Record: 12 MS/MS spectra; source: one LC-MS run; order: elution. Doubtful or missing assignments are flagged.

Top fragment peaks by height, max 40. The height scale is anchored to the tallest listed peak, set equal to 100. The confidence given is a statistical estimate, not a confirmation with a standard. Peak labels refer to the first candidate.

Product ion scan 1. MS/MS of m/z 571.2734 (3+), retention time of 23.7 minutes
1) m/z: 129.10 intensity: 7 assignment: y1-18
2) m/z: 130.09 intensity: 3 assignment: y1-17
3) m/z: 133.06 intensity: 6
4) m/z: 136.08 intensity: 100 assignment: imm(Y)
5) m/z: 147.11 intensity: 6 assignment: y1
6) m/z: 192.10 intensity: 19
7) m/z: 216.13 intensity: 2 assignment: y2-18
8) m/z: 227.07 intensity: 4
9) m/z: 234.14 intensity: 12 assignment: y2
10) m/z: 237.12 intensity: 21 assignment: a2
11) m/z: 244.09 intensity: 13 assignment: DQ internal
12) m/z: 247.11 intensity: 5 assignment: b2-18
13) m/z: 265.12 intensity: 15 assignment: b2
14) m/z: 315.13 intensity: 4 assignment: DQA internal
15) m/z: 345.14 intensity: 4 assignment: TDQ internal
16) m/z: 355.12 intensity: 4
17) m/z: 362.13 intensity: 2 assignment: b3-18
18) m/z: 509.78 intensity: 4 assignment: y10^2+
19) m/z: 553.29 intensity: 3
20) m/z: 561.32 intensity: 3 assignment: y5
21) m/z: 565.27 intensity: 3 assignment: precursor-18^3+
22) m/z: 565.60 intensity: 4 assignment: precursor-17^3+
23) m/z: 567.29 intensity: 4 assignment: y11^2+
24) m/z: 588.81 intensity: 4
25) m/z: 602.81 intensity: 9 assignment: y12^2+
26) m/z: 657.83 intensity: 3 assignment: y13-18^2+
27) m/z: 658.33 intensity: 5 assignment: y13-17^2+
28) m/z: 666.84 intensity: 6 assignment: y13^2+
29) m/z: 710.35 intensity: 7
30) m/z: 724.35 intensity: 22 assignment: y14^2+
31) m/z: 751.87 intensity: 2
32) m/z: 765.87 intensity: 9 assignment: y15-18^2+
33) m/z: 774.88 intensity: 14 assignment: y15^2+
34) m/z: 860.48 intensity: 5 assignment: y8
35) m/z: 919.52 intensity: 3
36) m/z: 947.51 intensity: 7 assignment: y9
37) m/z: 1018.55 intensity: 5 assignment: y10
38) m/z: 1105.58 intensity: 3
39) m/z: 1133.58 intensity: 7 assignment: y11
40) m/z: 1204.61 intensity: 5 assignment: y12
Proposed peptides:
* YTDQADASGNKVT[+27.9949]VSK [85%]
Elemental formula: C71H114N20O29 | Residues whose order the peaks leave open: G9-K11, V12-V14

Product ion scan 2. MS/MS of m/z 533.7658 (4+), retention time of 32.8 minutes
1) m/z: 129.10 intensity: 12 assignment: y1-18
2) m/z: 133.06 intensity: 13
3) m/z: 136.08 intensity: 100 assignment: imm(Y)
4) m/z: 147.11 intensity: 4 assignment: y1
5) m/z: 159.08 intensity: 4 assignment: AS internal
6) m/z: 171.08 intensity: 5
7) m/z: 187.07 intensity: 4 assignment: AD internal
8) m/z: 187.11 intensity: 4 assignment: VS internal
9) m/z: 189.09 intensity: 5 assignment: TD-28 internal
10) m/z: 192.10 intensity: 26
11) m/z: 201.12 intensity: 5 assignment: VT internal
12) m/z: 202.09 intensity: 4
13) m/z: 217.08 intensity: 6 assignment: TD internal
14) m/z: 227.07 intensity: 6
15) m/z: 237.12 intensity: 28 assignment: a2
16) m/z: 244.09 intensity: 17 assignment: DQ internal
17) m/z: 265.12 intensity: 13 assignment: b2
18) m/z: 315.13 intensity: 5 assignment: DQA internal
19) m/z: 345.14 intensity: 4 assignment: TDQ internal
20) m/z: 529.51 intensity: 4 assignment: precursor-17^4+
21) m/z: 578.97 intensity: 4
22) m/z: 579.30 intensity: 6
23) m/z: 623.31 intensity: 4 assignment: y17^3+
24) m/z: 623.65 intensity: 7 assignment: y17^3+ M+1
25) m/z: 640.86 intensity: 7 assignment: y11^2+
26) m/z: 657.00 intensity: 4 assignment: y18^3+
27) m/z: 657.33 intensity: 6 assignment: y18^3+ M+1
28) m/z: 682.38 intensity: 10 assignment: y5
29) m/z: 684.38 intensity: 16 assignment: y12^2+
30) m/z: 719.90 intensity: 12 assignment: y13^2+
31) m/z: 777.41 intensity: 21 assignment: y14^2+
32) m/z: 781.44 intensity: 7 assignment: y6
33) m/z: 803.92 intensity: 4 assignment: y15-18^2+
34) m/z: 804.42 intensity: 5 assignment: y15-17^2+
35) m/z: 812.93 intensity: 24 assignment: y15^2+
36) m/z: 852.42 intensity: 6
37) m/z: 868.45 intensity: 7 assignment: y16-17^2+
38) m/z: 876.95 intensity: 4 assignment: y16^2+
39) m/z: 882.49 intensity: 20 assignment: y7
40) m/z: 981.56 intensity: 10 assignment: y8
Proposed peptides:
* YTDQADASGNKVTVSK[+72.0211]TFK [70%]

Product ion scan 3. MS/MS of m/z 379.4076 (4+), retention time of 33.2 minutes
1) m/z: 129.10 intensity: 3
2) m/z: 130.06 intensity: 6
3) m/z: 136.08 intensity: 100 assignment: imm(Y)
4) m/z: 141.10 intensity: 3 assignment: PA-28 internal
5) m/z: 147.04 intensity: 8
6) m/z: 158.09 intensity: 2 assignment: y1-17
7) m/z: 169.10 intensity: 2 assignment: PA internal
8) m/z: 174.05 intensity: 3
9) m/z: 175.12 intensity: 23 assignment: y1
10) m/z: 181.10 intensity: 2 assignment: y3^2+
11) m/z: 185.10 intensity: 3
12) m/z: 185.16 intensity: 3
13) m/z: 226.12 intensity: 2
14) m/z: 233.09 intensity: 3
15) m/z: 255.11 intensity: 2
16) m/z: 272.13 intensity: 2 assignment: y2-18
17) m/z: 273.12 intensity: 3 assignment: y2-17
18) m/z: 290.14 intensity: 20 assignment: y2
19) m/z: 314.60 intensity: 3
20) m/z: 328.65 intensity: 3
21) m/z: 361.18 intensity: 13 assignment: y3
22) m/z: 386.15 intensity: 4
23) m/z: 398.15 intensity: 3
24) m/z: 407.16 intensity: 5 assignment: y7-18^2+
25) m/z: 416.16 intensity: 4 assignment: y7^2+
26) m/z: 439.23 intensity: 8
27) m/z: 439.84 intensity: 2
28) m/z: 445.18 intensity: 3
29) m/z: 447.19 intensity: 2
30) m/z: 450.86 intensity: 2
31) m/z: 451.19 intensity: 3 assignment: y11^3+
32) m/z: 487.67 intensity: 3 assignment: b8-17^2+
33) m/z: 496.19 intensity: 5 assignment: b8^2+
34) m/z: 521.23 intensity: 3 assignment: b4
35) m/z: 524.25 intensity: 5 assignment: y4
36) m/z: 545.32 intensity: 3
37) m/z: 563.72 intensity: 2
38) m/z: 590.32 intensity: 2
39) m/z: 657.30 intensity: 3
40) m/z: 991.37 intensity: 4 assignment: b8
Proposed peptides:
* YNDKYPADYADR + an aluminium ion in place of three protons (+23.958 Da) (site open) [90%]

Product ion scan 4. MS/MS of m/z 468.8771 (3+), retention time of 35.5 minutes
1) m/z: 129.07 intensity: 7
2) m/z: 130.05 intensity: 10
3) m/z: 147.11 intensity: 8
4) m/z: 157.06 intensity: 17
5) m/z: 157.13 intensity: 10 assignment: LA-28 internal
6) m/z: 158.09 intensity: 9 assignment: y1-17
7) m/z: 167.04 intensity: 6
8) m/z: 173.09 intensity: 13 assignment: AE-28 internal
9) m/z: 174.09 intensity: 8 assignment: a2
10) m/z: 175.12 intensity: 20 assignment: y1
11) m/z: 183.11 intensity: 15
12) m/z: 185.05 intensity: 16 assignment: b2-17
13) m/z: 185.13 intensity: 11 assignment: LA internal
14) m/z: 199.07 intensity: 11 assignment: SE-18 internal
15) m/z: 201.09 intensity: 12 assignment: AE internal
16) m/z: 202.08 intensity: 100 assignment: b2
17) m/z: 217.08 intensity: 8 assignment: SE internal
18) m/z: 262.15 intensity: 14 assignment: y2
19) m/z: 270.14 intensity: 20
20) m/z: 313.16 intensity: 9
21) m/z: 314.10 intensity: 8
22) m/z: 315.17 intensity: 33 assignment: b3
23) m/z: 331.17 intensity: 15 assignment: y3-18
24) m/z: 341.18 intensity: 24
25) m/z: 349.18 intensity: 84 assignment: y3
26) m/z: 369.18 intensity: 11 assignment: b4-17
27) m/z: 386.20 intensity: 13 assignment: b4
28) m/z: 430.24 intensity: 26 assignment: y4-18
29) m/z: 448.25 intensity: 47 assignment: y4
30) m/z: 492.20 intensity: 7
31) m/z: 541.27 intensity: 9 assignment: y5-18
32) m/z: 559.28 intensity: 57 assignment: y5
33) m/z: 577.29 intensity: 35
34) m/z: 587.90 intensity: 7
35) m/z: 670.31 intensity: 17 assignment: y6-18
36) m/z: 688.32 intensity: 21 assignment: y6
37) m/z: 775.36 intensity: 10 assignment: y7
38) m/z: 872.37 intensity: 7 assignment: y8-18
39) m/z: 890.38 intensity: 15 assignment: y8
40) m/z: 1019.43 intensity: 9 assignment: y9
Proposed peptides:
* SNLAEDSEE[-18.0106]VSSR [55%]
* SNLAEDSE[-18.0106]EVSSR [25%]
* SNLAEDSEEVS[-18.0106]SR [10%]

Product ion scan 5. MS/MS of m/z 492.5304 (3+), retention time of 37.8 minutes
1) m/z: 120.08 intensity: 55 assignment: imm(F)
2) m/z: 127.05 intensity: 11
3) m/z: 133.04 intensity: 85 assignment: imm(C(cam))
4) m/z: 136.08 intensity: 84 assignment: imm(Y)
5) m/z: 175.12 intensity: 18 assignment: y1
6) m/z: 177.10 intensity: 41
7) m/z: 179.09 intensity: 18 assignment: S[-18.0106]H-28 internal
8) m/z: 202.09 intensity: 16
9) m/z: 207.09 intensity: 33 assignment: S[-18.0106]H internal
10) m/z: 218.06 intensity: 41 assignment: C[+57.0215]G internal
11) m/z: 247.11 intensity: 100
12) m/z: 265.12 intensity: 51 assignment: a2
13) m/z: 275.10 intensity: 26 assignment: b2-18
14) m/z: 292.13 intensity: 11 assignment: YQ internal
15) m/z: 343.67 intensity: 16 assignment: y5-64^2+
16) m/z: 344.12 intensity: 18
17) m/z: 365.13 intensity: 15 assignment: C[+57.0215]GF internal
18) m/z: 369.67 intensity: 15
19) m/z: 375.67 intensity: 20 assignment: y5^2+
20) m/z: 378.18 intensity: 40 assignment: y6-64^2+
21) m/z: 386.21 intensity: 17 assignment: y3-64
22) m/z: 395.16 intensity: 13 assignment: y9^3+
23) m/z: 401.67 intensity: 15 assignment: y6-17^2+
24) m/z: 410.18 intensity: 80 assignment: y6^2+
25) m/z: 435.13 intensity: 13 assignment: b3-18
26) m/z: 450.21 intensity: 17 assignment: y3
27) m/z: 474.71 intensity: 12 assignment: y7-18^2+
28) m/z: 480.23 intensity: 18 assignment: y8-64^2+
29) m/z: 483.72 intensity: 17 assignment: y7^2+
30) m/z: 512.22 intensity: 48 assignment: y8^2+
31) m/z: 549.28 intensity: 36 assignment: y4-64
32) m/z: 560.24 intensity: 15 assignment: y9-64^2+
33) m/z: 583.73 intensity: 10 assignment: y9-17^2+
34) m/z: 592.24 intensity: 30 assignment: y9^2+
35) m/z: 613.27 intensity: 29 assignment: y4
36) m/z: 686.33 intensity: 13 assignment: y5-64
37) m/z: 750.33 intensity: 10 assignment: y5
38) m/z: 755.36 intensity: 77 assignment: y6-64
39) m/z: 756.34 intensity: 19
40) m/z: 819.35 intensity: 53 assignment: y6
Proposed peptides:
* EYC[+57.0215]GFS[-18.0106]HYQM[+15.9949]R [90%]
Elemental formula: C64H86N18O19S2 | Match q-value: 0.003 | Residues whose order the peaks leave open: E1-Y2, Q9-M10

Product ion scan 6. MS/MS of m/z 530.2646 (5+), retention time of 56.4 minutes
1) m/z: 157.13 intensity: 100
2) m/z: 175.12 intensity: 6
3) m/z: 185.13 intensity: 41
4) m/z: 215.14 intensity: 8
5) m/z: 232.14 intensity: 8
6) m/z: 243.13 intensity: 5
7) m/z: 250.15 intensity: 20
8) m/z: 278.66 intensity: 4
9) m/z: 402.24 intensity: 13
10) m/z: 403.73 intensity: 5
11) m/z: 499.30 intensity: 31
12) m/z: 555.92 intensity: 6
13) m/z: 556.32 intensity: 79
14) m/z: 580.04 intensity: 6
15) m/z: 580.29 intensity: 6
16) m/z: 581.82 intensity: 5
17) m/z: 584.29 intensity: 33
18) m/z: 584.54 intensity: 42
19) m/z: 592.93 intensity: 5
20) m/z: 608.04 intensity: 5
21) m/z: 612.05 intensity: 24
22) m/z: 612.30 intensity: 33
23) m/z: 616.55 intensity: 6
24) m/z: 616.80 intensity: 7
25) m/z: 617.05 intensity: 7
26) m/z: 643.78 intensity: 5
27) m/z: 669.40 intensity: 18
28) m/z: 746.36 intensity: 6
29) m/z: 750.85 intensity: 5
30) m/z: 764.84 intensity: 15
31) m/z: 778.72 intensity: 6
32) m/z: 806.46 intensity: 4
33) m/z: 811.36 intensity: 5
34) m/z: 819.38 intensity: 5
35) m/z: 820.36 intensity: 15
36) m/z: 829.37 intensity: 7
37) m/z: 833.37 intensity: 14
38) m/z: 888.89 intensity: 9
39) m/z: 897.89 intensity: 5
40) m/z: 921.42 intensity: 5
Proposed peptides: no peptide assigned

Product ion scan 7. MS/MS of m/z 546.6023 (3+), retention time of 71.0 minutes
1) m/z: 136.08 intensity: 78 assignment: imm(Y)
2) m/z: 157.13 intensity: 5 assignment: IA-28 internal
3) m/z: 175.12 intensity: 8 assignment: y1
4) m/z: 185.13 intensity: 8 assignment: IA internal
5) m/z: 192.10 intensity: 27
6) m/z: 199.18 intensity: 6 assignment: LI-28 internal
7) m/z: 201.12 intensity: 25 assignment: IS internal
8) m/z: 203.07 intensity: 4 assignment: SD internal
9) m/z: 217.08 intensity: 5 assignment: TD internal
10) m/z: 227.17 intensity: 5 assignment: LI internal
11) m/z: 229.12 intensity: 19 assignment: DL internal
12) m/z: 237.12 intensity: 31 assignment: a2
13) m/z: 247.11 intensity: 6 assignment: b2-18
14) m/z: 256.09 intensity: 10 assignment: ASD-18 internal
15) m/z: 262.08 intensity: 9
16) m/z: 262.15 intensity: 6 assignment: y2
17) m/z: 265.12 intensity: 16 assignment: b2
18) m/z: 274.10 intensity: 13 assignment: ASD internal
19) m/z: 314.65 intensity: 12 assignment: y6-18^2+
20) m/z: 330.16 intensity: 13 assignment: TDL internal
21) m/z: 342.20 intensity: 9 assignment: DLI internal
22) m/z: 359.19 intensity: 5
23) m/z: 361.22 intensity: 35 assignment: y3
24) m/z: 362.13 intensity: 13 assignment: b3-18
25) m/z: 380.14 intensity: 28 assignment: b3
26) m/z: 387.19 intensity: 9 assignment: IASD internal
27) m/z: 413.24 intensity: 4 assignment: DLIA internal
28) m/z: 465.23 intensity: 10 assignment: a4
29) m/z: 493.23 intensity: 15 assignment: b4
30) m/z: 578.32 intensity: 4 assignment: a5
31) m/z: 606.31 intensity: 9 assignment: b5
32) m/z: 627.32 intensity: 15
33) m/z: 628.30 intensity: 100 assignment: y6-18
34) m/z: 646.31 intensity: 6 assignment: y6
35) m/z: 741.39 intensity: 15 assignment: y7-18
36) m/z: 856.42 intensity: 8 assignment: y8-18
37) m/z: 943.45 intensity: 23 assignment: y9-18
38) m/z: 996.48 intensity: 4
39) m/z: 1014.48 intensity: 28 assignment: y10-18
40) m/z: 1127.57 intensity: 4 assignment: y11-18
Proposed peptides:
* YTDLIASDISTN[-17.0265]VSR [70%]

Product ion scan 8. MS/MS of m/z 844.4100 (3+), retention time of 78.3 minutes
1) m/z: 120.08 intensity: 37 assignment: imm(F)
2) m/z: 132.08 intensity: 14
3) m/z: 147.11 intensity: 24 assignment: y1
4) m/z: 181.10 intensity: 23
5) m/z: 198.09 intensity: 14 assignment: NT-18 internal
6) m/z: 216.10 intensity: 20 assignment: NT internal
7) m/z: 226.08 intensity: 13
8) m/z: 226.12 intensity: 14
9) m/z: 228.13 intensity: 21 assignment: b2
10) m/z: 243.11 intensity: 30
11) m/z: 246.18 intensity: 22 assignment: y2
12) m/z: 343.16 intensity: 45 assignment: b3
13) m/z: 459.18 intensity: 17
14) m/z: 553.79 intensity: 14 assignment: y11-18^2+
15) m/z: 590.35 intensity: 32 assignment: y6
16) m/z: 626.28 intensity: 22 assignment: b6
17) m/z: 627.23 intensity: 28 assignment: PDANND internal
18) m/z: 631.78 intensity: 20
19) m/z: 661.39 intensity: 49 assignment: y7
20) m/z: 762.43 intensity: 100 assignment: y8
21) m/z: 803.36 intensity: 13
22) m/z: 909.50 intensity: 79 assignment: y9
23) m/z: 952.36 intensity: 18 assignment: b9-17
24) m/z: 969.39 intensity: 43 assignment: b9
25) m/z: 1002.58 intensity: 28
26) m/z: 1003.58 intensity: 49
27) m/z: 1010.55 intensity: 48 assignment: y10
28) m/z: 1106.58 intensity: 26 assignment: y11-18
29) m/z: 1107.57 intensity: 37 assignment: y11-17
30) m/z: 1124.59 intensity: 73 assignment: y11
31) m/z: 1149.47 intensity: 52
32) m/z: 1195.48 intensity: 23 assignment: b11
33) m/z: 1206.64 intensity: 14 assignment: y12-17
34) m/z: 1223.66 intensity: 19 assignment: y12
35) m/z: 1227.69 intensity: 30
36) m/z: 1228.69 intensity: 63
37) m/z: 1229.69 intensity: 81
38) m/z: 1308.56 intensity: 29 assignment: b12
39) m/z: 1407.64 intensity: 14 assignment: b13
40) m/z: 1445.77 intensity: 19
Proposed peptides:
* INDPDANNDPT[+27.9949]LVNTFTASSAVVK [85%]
Elemental formula: C108H171N29O41 | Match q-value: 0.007 | Residues whose order the peaks leave open: I1-N2, P4-A6, N7-D9, P10-T11, S19-V22

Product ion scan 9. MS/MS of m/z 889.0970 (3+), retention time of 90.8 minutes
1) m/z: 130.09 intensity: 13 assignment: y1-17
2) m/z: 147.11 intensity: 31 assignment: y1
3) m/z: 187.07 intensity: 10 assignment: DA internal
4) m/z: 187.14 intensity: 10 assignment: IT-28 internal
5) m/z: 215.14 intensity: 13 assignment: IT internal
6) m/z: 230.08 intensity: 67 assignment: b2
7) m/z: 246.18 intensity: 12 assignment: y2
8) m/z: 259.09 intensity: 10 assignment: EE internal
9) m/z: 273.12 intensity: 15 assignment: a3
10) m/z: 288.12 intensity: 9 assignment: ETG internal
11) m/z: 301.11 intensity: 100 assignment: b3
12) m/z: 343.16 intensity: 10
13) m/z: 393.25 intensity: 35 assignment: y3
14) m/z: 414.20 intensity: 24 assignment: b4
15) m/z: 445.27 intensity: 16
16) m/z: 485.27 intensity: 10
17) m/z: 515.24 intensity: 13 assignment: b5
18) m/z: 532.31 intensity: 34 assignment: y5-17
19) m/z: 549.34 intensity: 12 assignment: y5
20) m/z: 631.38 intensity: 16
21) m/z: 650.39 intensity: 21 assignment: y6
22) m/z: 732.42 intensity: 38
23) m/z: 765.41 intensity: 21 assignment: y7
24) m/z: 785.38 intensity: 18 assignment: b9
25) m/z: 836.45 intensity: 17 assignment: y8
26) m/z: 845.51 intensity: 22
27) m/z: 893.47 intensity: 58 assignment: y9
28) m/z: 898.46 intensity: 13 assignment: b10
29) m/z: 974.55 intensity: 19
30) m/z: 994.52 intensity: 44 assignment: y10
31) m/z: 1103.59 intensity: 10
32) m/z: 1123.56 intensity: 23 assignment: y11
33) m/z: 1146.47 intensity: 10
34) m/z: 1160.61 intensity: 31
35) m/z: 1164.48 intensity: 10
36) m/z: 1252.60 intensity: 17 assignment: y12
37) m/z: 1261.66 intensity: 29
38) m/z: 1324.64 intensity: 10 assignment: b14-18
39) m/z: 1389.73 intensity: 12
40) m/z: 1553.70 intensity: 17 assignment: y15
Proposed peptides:
* NDAITGGGVLTIN[+0.9840]DAEETGADTGVFVK [95%]
Elemental formula: C113H181N29O45 | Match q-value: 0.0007 | Residues whose order the peaks leave open: N1-D2, G6-V9, T11-I12, N13-A15, G23-V24

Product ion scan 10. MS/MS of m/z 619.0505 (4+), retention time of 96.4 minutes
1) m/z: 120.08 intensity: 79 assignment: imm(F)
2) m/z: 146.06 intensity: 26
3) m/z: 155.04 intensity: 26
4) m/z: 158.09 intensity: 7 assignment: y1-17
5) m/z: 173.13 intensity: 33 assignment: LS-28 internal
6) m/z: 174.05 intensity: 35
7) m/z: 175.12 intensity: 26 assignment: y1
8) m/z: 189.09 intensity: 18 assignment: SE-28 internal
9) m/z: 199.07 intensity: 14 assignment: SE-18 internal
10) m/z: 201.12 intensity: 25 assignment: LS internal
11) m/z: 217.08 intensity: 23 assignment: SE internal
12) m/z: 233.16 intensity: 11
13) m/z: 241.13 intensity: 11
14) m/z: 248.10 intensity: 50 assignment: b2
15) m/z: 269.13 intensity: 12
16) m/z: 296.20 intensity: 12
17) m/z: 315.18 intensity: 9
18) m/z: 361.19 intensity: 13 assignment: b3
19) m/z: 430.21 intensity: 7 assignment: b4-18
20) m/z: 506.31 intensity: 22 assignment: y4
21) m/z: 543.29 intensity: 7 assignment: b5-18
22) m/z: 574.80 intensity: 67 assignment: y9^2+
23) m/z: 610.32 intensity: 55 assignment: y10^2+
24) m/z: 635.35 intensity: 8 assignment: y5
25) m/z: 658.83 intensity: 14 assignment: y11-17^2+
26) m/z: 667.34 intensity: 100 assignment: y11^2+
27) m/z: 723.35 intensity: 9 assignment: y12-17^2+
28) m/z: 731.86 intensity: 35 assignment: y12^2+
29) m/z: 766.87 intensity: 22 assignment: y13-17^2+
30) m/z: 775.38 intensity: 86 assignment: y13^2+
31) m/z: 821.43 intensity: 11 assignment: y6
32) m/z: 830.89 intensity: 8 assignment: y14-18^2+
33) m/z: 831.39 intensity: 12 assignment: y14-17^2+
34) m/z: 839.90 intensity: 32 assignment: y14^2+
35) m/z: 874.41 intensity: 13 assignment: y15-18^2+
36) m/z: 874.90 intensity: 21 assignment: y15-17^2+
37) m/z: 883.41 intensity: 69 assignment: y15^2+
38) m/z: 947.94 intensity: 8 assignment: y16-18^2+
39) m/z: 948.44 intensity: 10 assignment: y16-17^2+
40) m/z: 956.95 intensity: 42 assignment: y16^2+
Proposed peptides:
* GW[+3.9949]LSLFSESENAGNRWEFLAR [90%]
Elemental formula: C111H161N31O34 | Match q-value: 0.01 | Residues whose order the peaks leave open: G1-W2, S4-L5, G13-R15, F18-A20

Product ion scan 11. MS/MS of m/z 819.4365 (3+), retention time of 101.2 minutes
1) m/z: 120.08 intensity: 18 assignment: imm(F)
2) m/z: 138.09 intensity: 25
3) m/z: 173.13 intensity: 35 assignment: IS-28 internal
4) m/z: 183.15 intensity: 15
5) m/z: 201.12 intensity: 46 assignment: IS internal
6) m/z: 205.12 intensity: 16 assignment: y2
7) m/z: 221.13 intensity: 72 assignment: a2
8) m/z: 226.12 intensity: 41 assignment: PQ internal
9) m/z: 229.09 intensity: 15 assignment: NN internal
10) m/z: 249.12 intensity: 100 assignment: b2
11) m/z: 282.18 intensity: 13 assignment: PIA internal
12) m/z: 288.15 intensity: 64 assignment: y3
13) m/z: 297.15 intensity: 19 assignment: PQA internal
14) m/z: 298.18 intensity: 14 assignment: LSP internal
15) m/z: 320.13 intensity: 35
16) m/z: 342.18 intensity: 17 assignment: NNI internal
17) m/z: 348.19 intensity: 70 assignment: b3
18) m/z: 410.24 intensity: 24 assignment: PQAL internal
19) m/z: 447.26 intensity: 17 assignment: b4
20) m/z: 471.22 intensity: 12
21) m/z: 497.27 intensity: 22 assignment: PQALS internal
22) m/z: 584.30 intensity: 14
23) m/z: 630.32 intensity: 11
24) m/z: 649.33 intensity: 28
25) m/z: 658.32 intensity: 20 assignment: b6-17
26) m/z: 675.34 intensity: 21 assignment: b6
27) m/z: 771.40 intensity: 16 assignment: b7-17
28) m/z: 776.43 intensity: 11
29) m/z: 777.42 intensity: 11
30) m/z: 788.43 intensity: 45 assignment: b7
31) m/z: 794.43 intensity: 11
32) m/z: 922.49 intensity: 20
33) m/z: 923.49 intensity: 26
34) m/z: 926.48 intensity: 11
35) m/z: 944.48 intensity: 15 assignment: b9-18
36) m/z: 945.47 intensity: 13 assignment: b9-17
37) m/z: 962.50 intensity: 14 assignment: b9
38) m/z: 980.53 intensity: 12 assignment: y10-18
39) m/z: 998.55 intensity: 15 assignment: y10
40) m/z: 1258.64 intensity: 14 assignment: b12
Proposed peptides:
* TFVVNNISSPQALSPIAQSTIT[-18.0106]VS [30%]

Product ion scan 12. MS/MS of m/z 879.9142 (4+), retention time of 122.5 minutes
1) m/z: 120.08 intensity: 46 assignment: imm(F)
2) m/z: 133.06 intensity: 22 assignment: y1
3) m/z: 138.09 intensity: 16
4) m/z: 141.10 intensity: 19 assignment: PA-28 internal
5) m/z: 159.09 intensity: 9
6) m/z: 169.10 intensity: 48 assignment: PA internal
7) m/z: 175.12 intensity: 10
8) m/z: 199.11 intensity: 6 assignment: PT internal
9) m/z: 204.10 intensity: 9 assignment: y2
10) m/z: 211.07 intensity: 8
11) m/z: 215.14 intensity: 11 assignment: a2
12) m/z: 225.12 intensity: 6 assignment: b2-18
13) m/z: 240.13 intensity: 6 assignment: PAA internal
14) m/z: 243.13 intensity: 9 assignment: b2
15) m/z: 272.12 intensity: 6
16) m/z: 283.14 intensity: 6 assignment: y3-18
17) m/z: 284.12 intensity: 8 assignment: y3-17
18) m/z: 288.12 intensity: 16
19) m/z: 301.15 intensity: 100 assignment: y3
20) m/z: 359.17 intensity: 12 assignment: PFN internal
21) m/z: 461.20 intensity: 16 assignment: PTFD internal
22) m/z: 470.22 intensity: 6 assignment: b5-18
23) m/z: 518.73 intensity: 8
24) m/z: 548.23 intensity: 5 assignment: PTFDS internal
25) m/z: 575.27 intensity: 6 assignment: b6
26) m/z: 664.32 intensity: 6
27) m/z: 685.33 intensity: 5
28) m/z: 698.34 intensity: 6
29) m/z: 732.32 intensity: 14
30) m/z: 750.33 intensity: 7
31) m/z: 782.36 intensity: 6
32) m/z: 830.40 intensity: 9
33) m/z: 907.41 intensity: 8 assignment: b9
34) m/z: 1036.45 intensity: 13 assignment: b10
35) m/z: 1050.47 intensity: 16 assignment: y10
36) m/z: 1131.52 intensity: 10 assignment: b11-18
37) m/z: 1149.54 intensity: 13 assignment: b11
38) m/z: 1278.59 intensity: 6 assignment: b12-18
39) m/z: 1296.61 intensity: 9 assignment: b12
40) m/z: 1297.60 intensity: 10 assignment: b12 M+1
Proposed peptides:
* EIGTSSGQFELFVTTANSPFNPAAPTFDSTTPAN [90%]
Elemental formula: C156H230N38O55 | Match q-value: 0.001 | Residues whose order the peaks leave open: E1-I2, G3-S6, G7-F9, V13-A24, P25-T31

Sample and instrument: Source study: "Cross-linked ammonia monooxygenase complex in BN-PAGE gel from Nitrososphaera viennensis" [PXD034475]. This one is from Nitrososphaera viennensis EN76. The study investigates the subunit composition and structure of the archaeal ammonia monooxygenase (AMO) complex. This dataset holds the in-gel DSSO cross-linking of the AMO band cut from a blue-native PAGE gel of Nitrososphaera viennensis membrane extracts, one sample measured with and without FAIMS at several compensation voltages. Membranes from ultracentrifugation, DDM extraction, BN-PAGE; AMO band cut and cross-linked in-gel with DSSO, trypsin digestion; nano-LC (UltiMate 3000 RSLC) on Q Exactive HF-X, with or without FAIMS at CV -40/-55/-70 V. Experimental condition: strain: EN76; material: membrane protein complex (ammonia monooxygenase band); treatment: DSSO cross-linking; medium: freshwater medium with ammonium chloride and pyruvate, continuous culture; extract: DDM membrane extract, BN-PAGE band 7. Digestion protease: trypsin. Spectra were acquired by HCD fragmentation.